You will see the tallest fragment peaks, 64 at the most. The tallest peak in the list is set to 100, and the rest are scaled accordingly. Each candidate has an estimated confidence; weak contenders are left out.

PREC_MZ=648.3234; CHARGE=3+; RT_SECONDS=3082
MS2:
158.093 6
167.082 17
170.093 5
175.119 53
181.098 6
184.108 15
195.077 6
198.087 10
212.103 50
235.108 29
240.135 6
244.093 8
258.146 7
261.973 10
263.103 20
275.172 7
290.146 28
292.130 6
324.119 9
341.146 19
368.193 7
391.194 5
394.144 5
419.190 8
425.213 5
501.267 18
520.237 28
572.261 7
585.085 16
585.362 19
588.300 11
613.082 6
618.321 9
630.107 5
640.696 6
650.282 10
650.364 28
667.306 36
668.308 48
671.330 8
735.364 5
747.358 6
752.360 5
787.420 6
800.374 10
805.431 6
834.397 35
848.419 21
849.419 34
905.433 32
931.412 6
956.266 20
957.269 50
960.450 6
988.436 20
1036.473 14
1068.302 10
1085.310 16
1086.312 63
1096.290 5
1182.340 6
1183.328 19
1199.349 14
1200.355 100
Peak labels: y14-H2O++ (834.397), y7 (848.419), y4 (501.267), y5 (588.300), y2 (275.172), b2 (258.146), b2-H2O (240.135)
Rank 1: EKVGNLYYQPYSPEQK [fairly confident]
Mods: none
Matched intensity: 10%
Bonds covered: 5 of 15
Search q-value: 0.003

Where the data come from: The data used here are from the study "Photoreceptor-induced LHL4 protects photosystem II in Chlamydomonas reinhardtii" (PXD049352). The sample material stems from Chlamydomonas reinhardtii. Proteins were subjected to digestion with trypsin. Instrument used: Orbitrap Exploris 480.